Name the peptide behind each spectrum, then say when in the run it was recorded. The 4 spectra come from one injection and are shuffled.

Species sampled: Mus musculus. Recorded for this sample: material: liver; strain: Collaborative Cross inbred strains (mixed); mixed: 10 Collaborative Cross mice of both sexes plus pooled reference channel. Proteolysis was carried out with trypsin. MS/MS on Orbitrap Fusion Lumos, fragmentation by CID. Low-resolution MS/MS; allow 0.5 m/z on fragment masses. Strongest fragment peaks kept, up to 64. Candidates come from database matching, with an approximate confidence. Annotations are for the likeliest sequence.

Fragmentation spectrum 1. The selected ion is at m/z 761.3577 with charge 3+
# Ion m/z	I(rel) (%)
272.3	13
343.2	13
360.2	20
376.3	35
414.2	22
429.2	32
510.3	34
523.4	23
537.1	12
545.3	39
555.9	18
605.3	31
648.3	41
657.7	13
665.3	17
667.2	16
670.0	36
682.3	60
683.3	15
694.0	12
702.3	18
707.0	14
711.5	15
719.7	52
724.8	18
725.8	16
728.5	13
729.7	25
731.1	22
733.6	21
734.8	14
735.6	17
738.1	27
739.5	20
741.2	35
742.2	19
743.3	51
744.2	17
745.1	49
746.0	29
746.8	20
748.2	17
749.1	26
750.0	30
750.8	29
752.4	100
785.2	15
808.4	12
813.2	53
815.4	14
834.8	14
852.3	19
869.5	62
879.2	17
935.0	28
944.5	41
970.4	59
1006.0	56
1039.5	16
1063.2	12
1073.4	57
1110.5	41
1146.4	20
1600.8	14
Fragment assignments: 272.3 is y2 +PR, 343.2 is y3 +A, 414.2 is y4 +A, 545.3 is y5 +M, 682.3 is y6 +H, 813.2 is y7 +M, 944.5 is y8 +M, 1073.4 is y9 +E, 537.1 is y9^2, 702.3 is y12^2 +C(cam)AV, 648.3 is b4, 879.2 is b6 +AC(cam), 1039.5 is b7 +C(cam), 1110.5 is b8 +A, 555.9 is b8^2, 605.3 is b9^2 +V, 670.0 is b10^2 +E, 735.6 is b11^2 +M, 1600.8 is b12 +M, 869.5 is b13^2 +H, 935.0 is b14^2 +M, 970.4 is b15^2 +A, 1006.0 is b16^2 +A, 665.3 is y6-17, 683.3 is y6+i
Proposed peptides:
#1 (tmt)-TFGLAC(cam)C(cam)AVEMMHMAAPR [firm]
RT (min): 94.9

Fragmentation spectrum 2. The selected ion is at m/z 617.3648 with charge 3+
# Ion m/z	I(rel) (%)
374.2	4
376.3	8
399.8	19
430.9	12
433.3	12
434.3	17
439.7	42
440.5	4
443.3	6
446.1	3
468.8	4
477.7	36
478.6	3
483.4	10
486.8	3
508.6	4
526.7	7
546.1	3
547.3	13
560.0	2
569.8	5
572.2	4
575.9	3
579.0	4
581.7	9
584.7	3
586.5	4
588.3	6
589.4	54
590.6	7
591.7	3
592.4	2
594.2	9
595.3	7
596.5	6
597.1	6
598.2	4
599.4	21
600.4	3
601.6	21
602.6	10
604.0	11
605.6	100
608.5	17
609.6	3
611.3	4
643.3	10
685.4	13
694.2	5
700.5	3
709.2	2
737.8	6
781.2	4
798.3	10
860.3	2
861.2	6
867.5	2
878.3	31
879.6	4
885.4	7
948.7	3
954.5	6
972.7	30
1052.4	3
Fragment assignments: 376.3 is y1 +K(tmt), 433.3 is y2 +G, 547.3 is y3 +N, 878.3 is y6 +PSF, 439.7 is y6^2, 483.4 is y7^2 +S, 1052.4 is y8 +S, 572.2 is b4, 685.4 is b5 +L, 798.3 is b6 +L, 399.8 is b6^2, 885.4 is b7 +S, 972.7 is b8 +S, 434.3 is b7-18^2, 477.7 is b8-18^2, 643.3 is b11-18^2
Proposed peptides:
#1 (tmt)-GATLLLSSPSFNGK(tmt) [firm]
RT (min): 57.7

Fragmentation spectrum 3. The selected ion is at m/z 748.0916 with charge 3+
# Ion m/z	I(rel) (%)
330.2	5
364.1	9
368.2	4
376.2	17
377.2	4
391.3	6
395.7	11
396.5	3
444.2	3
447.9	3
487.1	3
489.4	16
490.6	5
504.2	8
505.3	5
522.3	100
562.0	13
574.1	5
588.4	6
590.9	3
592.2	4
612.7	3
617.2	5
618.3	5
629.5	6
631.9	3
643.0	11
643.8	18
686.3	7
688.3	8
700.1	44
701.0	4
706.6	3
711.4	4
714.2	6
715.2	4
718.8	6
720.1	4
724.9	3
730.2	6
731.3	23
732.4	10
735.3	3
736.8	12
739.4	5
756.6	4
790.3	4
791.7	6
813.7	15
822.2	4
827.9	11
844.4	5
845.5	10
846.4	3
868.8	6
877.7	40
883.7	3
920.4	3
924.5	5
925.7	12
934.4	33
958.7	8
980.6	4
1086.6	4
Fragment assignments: 376.2 is y1 +K(tmt), 489.4 is y2 +L, 844.4 is y5 +LNQ, 618.3 is y8^2 +DYL, 504.2 is b8^2, 562.0 is b9^2 +D, 643.8 is b10^2 +Y, 700.1 is b11^2 +L, 813.7 is b13^2 +LN, 877.7 is b14^2 +Q, 934.4 is b15^2 +L, 731.3 is y4 or y10^2, 377.2 is y1+i
Proposed peptides:
#1 (tmt)-ANHGGDIIDYLLNQLK(tmt) [firm]
RT (min): 131.8

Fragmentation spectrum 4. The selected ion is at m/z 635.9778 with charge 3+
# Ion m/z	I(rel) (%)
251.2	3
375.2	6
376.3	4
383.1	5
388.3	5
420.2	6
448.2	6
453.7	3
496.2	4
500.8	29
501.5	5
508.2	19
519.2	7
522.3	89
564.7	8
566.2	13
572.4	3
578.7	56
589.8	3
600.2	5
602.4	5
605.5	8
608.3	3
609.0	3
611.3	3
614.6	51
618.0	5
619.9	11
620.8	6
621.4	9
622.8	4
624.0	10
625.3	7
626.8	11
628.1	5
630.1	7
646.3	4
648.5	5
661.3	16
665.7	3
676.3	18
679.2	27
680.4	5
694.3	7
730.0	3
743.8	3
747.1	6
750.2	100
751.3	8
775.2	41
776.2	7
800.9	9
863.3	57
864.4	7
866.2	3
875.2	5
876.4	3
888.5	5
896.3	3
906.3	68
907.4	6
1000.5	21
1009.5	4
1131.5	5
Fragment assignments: 519.2 is y4, 679.2 is y5 +C(cam), 750.2 is y6 +A, 863.3 is y7 +L, 1000.5 is y8 +H, 500.8 is y8^2, 1131.5 is y9 +M, 566.2 is y9^2, 730.0 is y12^2 +PMV, 448.2 is b2 +(tmt)-SM, 676.3 is b4 +PM, 775.2 is b5 +V, 906.3 is b6 +M, 522.3 is b7^2 +H, 578.7 is b8^2 +L, 614.6 is b9^2 +A, 694.3 is b10^2 +C(cam), 743.8 is b11^2 +V, 800.9 is b12^2 +N, 661.3 is y5-18, 680.4 is y5+i, 751.3 is y6+i, 776.2 is b5+i, 864.4 is y7+i, 907.4 is b6+i
Proposed peptides:
#1 (tmt)-SMPMVMHLAC(cam)VNMR [firm]
RT (min): 52.2